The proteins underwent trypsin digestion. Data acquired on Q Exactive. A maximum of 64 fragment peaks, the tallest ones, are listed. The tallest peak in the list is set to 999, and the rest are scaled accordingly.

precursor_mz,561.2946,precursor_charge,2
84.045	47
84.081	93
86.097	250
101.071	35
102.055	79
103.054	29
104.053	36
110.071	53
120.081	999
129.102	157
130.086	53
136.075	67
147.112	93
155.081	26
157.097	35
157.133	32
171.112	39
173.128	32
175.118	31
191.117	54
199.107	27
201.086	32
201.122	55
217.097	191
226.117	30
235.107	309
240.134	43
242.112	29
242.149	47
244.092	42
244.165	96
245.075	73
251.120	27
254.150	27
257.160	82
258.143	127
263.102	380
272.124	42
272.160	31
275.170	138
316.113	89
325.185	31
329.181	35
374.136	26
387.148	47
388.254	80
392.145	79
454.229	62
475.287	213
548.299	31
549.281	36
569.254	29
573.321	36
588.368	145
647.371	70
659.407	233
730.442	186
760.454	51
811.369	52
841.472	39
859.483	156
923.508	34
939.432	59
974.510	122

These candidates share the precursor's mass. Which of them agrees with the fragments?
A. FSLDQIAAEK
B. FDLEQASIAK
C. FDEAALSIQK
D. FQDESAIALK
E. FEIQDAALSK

C fits best.

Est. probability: 99%
Explained peaks: 84.045 Imm-E-H2O, 84.081 Imm-K-NH3, 86.097 Imm-L/I, 101.071 Imm-Q, 102.055 Imm-E, 120.081 Imm-F, 129.102 y1-H2O, 130.086 y1-NH3, 147.112 y1, 173.128 internal LS-CO, 201.086 internal EA, 201.122 internal LS, 235.107 a2, 242.149 internal IQ, 245.075 internal DE, 254.150 internal ALS-H2O, 257.160 y2-H2O, 258.143 y2-NH3, 263.102 b2, 272.124 internal EAA, 272.160 internal ALS, 275.170 y2, 316.113 internal DEA, 329.181 internal SIQ, 374.136 b3-H2O, 387.148 internal DEAA, 388.254 y3, 392.145 b3, 475.287 y4, 588.368 y5, 659.407 y6, 730.442 y7, 841.472 y8-H2O, 859.483 y8, 974.510 y9
Probable second peptide in the scan: SPGAFDMSGVR, 2+, precursor 562.26. Ions: 175.118 y1, 242.112 b3, 549.281 y5, 811.369 y7, 939.432 y9